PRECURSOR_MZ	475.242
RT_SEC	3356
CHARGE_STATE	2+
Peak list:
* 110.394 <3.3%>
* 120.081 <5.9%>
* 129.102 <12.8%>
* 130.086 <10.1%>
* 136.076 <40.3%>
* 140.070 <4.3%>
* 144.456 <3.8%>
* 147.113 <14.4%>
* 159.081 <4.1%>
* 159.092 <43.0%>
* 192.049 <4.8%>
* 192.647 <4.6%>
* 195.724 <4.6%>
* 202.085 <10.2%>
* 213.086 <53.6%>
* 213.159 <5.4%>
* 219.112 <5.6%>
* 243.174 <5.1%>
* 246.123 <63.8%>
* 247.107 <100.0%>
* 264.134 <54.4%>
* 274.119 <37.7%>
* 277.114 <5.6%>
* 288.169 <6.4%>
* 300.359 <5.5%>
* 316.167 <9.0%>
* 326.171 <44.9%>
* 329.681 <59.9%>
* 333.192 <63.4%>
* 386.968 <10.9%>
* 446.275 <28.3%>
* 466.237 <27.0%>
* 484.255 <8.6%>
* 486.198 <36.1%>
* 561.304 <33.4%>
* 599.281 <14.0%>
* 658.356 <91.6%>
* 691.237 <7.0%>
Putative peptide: QYPDIWK (almost certain)
Theoretical neutral mass: 948.4705 Da | Share of listed intensity explained: 71% | Protein match: Ribonucleoside-diphosphate reductase subunit M2 B (RRM2B, Q7LG56)
Peaks accounted for: 147.113 (y1), 333.192 (y2), 446.275 (y3), 561.304 (y4), 658.356 (y5), 329.681 (y5^2), 129.102 (y1-18), 130.086 (y1-17), 316.167 (y2-17), 274.119 (b2-18), 486.198 (b4-18), 599.281 (b5-18), 264.134 (a2), 466.237 (precursor-18^2), 213.086 (int PD), 326.171 (int PDI), 136.076 (immonium Y), 159.092 (immonium W)

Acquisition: The sample material stems from Homo sapiens. Fragmentation type: HCD.